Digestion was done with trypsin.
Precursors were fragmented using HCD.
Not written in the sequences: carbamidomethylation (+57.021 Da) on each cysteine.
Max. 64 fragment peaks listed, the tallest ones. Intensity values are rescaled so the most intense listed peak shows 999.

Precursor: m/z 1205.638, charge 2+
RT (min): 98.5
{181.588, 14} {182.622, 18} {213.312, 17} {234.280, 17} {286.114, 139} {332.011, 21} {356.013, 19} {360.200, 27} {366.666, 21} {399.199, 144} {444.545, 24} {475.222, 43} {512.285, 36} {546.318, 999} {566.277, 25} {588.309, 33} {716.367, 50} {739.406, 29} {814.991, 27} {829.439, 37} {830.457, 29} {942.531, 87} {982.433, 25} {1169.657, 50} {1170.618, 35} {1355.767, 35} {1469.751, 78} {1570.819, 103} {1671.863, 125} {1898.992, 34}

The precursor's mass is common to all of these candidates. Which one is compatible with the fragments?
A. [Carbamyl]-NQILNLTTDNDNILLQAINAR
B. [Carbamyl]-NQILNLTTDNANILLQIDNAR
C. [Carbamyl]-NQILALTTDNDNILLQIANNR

Best fit: B

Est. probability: 99%
Peaks accounted for:
b2	286.114
y3	360.200
b3	399.199
y4	475.222
b4	512.285
y5	588.309
y6	716.367
b6	739.406
y7	829.439
y8	942.531
y10	1169.657
y13	1469.751
y14	1570.819
y15	1671.863
y17	1898.992